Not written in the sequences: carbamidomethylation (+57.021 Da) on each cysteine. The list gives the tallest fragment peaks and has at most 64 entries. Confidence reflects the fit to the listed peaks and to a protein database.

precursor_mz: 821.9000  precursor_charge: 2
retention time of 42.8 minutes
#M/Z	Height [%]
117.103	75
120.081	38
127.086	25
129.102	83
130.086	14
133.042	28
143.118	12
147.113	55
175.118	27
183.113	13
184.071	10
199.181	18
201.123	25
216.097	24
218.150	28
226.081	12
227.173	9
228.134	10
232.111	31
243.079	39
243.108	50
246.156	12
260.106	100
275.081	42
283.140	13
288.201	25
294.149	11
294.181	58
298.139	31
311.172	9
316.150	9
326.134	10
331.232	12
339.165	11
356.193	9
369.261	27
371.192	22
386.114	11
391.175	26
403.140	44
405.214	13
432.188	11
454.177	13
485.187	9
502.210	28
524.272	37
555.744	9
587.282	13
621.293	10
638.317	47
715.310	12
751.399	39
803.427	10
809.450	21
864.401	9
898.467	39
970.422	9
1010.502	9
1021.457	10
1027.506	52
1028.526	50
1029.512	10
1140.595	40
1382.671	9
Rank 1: VCNQIEFLNTEFK at M+1 - 90%
Formula: C73H112N18O23S | Theoretical neutral mass: 1640.7868 Da | Backbone bonds with an ion: 9 of 12 | Protein: Interferon-induced protein with tetratricopeptide repeats 3 (IFIT3, O14879) | Residues: 38-50 | Organism: Homo sapiens | Measured neutral mass: 1641.785 Da (M+1 peak)
Fragment matches: 147.113 y1, 294.181 y2, 524.272 y4, 638.317 y5, 751.399 y6, 898.467 y7, 1027.506 y8, 1140.595 y9, 260.106 b2, 502.210 b4, 129.102 y1-H2O, 130.086 y1-NH3, 405.214 y3-H2O, 621.293 y5-NH3, 485.187 b4-NH3, 232.111 a2, 356.193 NQI internal, 371.192 QIE internal, 403.140 CNQ internal, 120.081 imm. F, 133.042 imm. C(cam)

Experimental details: The material is from Homo sapiens. Sample details: material: lung tissue; clinical group: adjacent non-tumor lung; method: label-free LC-MS/MS, Q Exactive, basic reversed-phase fractionation; fraction: bRPLC fraction 10. Digestion: trypsin. The spectra were recorded with HCD fragmentation.